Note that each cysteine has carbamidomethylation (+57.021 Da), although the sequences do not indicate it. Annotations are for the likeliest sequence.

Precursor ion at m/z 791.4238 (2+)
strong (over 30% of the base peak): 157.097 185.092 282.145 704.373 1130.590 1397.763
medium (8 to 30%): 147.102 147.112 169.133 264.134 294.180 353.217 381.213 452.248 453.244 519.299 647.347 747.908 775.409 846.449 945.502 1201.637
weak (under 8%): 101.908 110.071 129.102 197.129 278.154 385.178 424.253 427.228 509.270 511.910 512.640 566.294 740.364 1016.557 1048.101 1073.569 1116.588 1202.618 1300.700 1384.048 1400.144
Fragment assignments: 147.11 -> y1+ +K; 278.15 -> y2+ +M; 519.30 -> y5+ +GAL; 647.35 -> y7+ +GA; 704.37 -> y8+ +G; 775.41 -> y9+ +A; 846.45 -> y10+ +A; 945.50 -> y11+ +V; 1016.56 -> y12+ +A; 1073.57 -> y13+ +G; 1130.59 -> y14+ +G; 1201.64 -> y15+ +A; 1300.70 -> y16+ +V; 1397.76 -> y17+ +P; 747.91 -> y18++ +P; 185.09 -> b2+ +SP; 282.15 -> b3+ +P; 381.21 -> b4+ +V; 452.25 -> b5+ +A; 509.27 -> b6+ +G; 566.29 -> b7+ +G; 129.10 -> y1-H2O+; 264.13 -> b3-H2O+; 157.10 -> a2+; 353.22 -> a4+; 424.25 -> a5+; 169.13 -> PV-CO internal; 197.13 -> PV internal; 294.18 -> PPV internal; 453.24 -> PVAGGA internal
Peptide call: SPPVAGGAVAAGGAGALMK [99%]
PTMs: none | Precursor error: -0.9 ppm | Bonds covered: 15 of 18 | Precursor neutral mass: 1580.833 Da | Order not fixed by the main ion series: G13-A14, G15-L17

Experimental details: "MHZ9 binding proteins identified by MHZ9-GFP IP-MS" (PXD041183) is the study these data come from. Sample: Oryza sativa. Sample conditions: material: etiolated seedlings; treatment: ethylene; dose: 10 μL/L; time: 8 h ethylene, 2-day-old seedlings; extract: GFP-Trap immunoprecipitation. The proteins underwent trypsin digestion. The spectra were recorded on Q Exactive.